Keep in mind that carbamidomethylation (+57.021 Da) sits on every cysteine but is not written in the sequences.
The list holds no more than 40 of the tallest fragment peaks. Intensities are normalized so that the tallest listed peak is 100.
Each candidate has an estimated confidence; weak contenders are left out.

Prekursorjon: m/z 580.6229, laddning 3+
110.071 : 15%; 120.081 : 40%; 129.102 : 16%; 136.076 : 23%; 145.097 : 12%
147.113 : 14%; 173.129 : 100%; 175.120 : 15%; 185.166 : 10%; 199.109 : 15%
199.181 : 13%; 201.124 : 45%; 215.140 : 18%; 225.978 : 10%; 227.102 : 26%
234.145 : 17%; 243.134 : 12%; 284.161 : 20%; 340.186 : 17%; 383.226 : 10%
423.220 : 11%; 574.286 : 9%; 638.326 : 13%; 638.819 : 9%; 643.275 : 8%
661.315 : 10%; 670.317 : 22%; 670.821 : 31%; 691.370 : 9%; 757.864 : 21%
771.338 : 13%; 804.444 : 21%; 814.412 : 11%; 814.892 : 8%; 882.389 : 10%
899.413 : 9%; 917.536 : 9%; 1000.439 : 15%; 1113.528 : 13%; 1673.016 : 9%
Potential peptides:
1. SLTVPELTQQM(ox)FDSK: 99%
PTMs: oxidation on M11; Molecular formula: C75H122N18O27S; Calculated mass: 1738.8448 Da; Precursor mass error: +1.2 ppm; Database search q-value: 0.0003
Marked peaks:
* 173.129 = a2
* 201.124 = b2
* 120.081 = imm(F)
* 670.821 = y11 2+ isotope
* 227.102 = int(PE)
* 670.317 = y11 2+
* 284.161 = b3-H2O
* 215.140 = int(LT)
* 340.186 = int(PEL)
* 234.145 = y2
* 129.102 = y1-H2O
* 199.109 = int(PE-CO)
* 1000.439 = y8
* 147.113 = y1
* 771.338 = y6
* 1113.528 = y9
* 243.134 = int(EL)
* 661.315 = y11-H2O 2+
* 383.226 = b4-H2O
* 643.275 = y5

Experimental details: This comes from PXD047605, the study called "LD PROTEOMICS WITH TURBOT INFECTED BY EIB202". The material is from Scophthalmus maximus. Sample conditions: material: liver lipid droplets; time: 48 hours post-injection; treatment: PBS injection (control). Enzymatic digestion was performed using trypsin. Fragment spectra were generated by HCD and measured on Q Exactive HF.